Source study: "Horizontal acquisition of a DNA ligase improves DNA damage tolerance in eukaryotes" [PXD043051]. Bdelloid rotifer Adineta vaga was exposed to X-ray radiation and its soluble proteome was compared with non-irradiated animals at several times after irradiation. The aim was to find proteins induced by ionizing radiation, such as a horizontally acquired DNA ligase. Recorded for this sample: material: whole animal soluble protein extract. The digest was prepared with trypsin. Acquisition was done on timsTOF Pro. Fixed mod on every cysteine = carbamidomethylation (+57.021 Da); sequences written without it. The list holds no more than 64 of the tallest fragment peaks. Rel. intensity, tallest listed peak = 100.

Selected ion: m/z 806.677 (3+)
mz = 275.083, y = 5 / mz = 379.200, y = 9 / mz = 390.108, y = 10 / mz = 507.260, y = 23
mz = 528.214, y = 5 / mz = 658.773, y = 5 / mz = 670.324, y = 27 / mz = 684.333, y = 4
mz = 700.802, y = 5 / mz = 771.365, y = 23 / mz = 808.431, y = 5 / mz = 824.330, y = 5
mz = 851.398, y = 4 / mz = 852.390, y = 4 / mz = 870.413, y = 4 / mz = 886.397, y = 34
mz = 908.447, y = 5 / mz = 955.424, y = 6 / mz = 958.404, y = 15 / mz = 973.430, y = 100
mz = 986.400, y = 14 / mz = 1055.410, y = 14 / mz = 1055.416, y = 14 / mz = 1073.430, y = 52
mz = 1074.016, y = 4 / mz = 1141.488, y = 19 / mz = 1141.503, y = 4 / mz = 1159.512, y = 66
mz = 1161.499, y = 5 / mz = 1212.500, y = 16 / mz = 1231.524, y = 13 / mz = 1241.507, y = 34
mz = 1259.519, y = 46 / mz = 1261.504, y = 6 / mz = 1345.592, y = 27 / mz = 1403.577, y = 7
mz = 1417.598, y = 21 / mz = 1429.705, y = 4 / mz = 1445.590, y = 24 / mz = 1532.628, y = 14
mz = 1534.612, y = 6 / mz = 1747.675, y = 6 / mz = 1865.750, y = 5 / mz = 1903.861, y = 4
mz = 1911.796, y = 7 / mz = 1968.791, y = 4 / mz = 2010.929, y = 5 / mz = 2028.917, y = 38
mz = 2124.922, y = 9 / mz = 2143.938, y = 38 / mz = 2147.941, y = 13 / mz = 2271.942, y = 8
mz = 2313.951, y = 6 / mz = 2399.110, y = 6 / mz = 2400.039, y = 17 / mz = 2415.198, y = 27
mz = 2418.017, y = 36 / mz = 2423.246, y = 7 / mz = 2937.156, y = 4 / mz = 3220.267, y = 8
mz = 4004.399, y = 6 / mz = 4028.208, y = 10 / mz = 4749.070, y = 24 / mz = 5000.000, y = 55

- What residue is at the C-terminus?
  K, that is, lysine.

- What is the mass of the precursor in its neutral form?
  In daltons, 2417.009, from (m/z − 1.00728) × 3.

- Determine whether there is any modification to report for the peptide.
  No, there is none to report.

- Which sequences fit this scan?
  NCDPDRDLSWWSDTYGATMK
Match confidence: 99%
Alternatives: none close

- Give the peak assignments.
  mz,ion
275.083,b2
379.200,y3
390.108,b3
507.260,y5
528.214,b9-H2O++
670.324,y6
684.333,int(PDRDLS)
771.365,y7
824.330,b13++
886.397,y8
955.424,y9-H2O
958.404,a8
973.430,y9
986.400,b8
1055.416,b9-H2O
1073.430,b9
1141.503,y10-H2O
1159.512,y10
1231.524,a10
1241.507,b10-H2O
1259.519,b10
1345.592,y11
1417.598,a11
1445.590,b11
1532.628,b12
1968.791,b16
2028.917,y17
2143.938,y18
2418.017,parent

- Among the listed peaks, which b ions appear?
  b2, b3, b8, b9, b10, b11, b12, b13 and b16.

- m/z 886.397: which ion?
  For m/z 886.397, the assignment is y8: the last 8 residues (DTYGATMK), charge 1+.